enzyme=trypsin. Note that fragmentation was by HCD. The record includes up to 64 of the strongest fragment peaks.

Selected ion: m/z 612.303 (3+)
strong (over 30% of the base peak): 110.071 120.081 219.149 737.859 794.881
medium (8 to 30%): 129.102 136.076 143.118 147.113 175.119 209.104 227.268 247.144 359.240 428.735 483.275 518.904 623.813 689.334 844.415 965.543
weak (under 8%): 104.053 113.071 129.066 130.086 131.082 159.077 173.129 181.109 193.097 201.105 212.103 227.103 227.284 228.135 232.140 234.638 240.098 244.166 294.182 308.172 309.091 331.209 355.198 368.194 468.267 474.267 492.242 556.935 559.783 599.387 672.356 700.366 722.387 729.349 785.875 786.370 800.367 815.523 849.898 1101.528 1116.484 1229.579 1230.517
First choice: FVNPMQFDRPEDLAR (99%)
PTMs: none | Intensity explained: 61% | Bond coverage: 11 of 14 | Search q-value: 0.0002 | Order not fixed by the main ion series: F7-D8, P10-E11, L13-A14
Assignments: 175.119: y_1, 359.240: y_3, 474.267: y_4, 700.366: y_6, 428.735: y_7++, 559.783: y_9++, 623.813: y_10++, 689.334: y_11++, 737.859: y_12++, 492.242: y_12+++, 794.881: y_13++, 844.415: y_14++, 247.144: b_2, 1101.528: y_9-NH3, 729.349: y_12-NH3++, 785.875: y_13-H2O++, 786.370: b_13-H2O++, 219.149: a_2, 212.103: NP internal, 227.103: PE internal, 104.053: Imm-M, 120.081: Imm-F